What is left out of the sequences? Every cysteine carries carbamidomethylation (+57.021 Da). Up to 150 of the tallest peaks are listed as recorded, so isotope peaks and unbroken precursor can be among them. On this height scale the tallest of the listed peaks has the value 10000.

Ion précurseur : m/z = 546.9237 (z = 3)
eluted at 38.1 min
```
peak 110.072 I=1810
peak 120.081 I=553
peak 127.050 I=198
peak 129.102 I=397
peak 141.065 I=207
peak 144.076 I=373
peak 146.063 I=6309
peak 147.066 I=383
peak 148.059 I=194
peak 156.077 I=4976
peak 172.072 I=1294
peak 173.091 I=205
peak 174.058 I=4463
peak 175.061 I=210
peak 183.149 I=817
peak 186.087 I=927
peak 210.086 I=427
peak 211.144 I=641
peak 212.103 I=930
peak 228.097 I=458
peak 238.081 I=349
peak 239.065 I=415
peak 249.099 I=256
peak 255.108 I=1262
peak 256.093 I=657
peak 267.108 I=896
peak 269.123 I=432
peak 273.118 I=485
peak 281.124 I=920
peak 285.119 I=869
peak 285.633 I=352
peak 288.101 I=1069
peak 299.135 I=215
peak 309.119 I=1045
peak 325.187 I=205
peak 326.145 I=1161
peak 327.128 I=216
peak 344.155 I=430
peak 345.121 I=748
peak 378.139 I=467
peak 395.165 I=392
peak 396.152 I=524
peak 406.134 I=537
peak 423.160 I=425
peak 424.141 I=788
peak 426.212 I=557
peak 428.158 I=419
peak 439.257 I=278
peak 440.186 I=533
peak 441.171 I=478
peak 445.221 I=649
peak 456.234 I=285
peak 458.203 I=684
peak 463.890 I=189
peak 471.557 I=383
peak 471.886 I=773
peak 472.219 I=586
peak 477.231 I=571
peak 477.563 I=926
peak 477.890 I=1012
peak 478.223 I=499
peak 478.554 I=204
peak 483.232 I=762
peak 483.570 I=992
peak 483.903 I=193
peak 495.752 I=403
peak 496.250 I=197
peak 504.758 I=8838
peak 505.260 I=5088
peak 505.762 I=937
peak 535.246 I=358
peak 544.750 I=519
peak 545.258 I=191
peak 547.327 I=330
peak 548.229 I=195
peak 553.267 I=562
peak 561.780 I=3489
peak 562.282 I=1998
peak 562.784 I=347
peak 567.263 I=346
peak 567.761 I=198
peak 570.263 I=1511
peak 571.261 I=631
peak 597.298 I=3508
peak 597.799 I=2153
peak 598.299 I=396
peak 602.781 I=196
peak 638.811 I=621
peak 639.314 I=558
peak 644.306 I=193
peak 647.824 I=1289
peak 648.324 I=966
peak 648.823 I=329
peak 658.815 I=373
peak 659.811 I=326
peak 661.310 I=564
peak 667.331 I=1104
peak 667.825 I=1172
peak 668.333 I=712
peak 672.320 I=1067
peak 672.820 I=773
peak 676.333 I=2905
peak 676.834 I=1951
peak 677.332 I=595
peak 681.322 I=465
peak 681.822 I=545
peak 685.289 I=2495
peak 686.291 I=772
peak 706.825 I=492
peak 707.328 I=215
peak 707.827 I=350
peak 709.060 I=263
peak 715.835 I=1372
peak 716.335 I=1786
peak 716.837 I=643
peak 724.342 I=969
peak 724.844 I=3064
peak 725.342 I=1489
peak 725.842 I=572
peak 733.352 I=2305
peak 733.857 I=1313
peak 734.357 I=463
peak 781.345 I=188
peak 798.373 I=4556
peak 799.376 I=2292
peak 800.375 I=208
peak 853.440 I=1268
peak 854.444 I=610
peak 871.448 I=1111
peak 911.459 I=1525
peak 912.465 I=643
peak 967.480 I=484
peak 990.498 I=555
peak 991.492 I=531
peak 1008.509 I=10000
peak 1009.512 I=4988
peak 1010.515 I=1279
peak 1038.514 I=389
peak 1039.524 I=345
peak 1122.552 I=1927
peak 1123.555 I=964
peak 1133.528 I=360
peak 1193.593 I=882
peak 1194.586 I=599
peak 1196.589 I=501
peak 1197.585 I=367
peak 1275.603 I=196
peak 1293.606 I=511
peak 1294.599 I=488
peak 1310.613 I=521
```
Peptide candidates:
  [+42.0106]-MNGTANPLLDREEH	confident, 99%
Molecular formula: C67H107N21O25S
Precursor mass error: +1.5 ppm
Explained intensity: 75%
Bond coverage: 12 of 13
Protein match: ELL-associated factor 1 (EAF1, Q96JC9)
Residues: 1-14
Organism: Homo sapiens
Fragment matches: 156.08 is y1, 285.12 is y2, 570.26 is y4, 285.63 is y4²⁺, 685.29 is y5, 798.37 is y6, 911.46 is y7, 456.23 is y7²⁺, 1008.51 is y8, 504.76 is y8²⁺, 1122.55 is y9, 561.78 is y9²⁺, 1193.59 is y10, 597.30 is y10²⁺, 647.82 is y11²⁺, 676.33 is y12²⁺, 733.35 is y13²⁺, 174.06 is b1, 288.10 is b2, 345.12 is b3, 267.11 is y2-H2O, 396.15 is y3-H2O, 781.35 is y6-NH3, 990.50 is y8-H2O, 495.75 is y8-H2O²⁺, 553.27 is y9-NH3²⁺, 638.81 is y11-H2O²⁺, 667.33 is y12-H2O²⁺, 667.83 is y12-NH3²⁺, 724.34 is y13-H2O²⁺, 724.84 is y13-NH3²⁺, 428.16 is b4-H2O, 146.06 is a1, 144.08 is internal-NG-CO, 172.07 is internal-NG, 173.09 is internal-TA, 183.15 is internal-PL-CO, 186.09 is internal-AN, 211.14 is internal-PL, 212.10 is internal-NP, 255.11 is internal-NGT-H2O, 273.12 is internal-NGT, 325.19 is internal-NPL, 344.16 is internal-NGTA, 439.26 is internal-PLLD, 110.07 is H immonium, 147.07 is a1 M+1, 175.06 is b1 M+1, 496.25 is y8-H2O²⁺ M+1, 505.26 is y8²⁺ M+1, 505.76 is y8²⁺ M+2, 562.28 is y9²⁺ M+1, 562.78 is y9²⁺ M+2, 571.26 is y4 M+1, 597.80 is y10²⁺ M+1, 598.30 is y10²⁺ M+2, 639.31 is y11-H2O²⁺ M+1, 648.32 is y11²⁺ M+1, 648.82 is y11²⁺ M+2, 668.33 is y12-NH3²⁺ M+1, 676.83 is y12²⁺ M+1, 677.33 is y12²⁺ M+2, 686.29 is y5 M+1, 725.34 is y13-NH3²⁺ M+1, 725.84 is y13-NH3²⁺ M+2, 733.86 is y13²⁺ M+1, 734.36 is y13²⁺ M+2, 799.38 is y6 M+1, 800.38 is y6 M+2, 912.47 is y7 M+1, 991.49 is y8-H2O M+1, 1009.51 is y8 M+1, 1010.52 is y8 M+2, 1123.56 is y9 M+1, 1194.59 is y10 M+1

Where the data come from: Derived from Homo sapiens. Ions fragmented via HCD.